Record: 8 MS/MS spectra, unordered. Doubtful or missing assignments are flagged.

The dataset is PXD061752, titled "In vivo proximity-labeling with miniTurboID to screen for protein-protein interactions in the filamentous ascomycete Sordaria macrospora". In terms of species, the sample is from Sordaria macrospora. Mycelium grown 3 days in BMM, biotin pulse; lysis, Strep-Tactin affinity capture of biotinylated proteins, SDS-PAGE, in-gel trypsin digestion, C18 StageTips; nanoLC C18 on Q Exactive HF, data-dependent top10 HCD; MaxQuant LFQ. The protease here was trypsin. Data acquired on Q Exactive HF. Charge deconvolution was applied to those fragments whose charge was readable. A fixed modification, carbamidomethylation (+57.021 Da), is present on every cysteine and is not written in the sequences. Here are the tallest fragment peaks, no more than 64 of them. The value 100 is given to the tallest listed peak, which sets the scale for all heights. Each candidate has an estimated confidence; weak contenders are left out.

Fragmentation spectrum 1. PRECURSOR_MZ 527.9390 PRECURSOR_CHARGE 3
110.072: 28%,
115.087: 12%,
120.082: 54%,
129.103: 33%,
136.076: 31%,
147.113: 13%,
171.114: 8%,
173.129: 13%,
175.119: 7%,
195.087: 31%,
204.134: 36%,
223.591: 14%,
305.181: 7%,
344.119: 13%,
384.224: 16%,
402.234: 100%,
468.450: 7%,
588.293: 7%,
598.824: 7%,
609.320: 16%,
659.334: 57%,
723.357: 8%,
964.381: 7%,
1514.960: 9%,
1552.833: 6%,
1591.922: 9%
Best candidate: GHFGPLNTVAADPTGK (99%)
Mass error: +0.3 ppm
Fragment ions:
* 402.234 = y4
* 659.334 = y7
* 120.082 = imm(F)
* 204.134 = y2
* 129.103 = y1-H2O
* 195.087 = b2
* 110.072 = imm(H)
* 384.224 = y4-H2O
* 609.320 = b6
* 147.113 = y1
* 171.114 = int. VA
* 723.357 = b7
* 588.293 = y6
* 305.181 = y3

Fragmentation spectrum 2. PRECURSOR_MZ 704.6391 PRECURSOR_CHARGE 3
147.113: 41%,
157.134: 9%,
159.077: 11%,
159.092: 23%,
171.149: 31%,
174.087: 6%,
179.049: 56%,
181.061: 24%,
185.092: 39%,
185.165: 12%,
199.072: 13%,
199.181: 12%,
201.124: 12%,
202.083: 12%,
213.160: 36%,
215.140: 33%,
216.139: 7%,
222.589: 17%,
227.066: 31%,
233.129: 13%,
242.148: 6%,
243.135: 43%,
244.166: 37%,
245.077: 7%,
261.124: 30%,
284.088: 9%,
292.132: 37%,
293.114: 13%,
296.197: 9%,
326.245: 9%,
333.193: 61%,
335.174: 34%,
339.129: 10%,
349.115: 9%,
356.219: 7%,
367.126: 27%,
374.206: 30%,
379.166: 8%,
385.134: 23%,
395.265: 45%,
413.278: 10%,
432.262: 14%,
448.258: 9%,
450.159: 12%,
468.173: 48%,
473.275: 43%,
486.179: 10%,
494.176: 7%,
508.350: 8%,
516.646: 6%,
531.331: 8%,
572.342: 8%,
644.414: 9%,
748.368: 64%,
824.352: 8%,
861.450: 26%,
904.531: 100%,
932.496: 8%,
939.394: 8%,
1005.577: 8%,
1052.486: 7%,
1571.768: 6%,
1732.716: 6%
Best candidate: NSYEYECSFALGENIGMK (90%)
Mass error: -1.0 ppm
Fragment ions:
* 748.368 = y7
* 147.113 = y1
* 335.174 = y3
* 261.124 = y2-NH3
* 861.450 = y8
* 202.083 = b2
* 448.258 = y4
* 932.496 = y9
* 174.087 = a2

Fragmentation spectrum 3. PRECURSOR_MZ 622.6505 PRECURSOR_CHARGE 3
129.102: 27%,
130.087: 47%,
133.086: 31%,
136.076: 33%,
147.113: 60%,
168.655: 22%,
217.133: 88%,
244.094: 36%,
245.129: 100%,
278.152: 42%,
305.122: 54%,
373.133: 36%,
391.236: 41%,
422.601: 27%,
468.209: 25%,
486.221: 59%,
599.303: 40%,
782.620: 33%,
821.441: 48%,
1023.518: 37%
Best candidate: IDQELPFMATESILMK (90%)
Mass error: -1.0 ppm
Fragment ions:
* 245.129 = int. PF
* 217.133 = int. PF-CO
* 147.113 = y1
* 486.221 = b4
* 821.441 = y7
* 130.087 = y1-NH3
* 278.152 = y2
* 391.236 = y3
* 599.303 = b5
* 1023.518 = y9
* 244.094 = int. DQ
* 373.133 = int. DQE
* 129.102 = y1-H2O
* 468.209 = b4-H2O

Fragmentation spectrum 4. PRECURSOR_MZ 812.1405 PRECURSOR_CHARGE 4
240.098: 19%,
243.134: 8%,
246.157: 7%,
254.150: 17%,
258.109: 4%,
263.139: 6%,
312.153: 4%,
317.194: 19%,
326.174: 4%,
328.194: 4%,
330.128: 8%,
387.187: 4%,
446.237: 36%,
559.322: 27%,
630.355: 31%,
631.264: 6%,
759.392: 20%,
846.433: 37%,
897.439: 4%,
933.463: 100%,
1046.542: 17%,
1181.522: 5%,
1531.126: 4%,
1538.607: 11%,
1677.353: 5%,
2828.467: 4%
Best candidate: ATVDDFPLCIHMVSNELEQLSSEALEAAR (90%)
Mass error: -1.6 ppm
Fragment ions:
* 933.463 = y9
* 846.433 = y8
* 446.237 = y4
* 630.355 = y6
* 559.322 = y5
* 759.392 = y7
* 240.098 = int. EQ-H2O
* 317.194 = y3
* 1046.542 = y10
* 254.150 = b3-H2O
* 330.128 = int. VDD
* 243.134 = int. EL
* 246.157 = y2
* 631.264 = b6-H2O
* 258.109 = int. EQ
* 387.187 = b4

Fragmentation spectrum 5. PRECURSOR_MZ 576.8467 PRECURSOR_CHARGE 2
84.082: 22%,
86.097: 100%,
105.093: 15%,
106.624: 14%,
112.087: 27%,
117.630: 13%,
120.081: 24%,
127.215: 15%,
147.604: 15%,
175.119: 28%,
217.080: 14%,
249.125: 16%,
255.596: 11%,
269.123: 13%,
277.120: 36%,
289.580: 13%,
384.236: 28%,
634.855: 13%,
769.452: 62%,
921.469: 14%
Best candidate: INRPPISLSR (50%)
Fragment ions:
* 86.097 = imm(L/I)
* 769.452 = y7
* 384.236 = b3
* 175.119 = y1
* 112.087 = imm(R-NH3)

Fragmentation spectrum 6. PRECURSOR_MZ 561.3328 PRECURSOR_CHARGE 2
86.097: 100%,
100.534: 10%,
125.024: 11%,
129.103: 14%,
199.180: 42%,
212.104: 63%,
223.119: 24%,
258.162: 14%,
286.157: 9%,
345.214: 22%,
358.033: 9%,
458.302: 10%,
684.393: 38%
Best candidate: LLPNPELPTK (85%)
Mass error: +1.6 ppm
Fragment ions:
* 86.097 = imm(L/I)
* 212.104 = int. PN
* 199.180 = a2
* 684.393 = y6
* 345.214 = y3
* 129.103 = y1-H2O
* 458.302 = y4

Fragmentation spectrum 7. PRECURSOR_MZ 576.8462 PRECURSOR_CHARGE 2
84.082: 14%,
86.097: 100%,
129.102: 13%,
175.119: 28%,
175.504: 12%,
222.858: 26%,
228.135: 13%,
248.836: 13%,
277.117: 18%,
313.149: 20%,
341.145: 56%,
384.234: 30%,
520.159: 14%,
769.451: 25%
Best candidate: INRPPISLSR (60%)
Fragment ions:
* 86.097 = imm(L/I)
* 384.234 = b3
* 175.119 = y1
* 769.451 = y7
* 228.135 = b2

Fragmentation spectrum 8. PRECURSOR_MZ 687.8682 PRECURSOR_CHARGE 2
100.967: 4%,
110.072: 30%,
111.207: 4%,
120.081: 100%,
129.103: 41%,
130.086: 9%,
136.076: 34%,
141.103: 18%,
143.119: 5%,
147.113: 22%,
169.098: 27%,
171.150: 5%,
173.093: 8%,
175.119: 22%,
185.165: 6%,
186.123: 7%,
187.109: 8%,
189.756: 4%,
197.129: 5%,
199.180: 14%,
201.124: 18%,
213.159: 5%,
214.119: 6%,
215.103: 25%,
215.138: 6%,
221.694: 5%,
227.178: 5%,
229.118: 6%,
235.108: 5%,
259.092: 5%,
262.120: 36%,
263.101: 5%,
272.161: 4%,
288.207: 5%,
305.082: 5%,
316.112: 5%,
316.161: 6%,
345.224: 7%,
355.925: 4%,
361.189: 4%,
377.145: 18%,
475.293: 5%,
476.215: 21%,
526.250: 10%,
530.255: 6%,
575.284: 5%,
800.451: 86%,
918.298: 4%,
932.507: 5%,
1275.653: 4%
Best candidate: VDFNVPLDAEKK (85%)
Mass error: +2.0 ppm
Fragment ions:
* 120.081 = imm(F)
* 800.451 = y7
* 129.103 = y1-H2O
* 262.120 = int. FN
* 215.103 = b2
* 147.113 = y1
* 476.215 = b4
* 377.145 = int. DFN
* 201.124 = int. LD-CO
* 526.250 = int. PLDAE
* 130.086 = y1-NH3
* 187.109 = a2
* 186.123 = int. NV-CO
* 214.119 = int. NV
* 229.118 = int. LD
* 197.129 = int. VP
* 316.112 = int. DAE
* 263.101 = int. DF
* 475.293 = y4
* 235.108 = int. DF-CO
* 575.284 = b5
* 361.189 = int. FNV
* 1275.653 = y11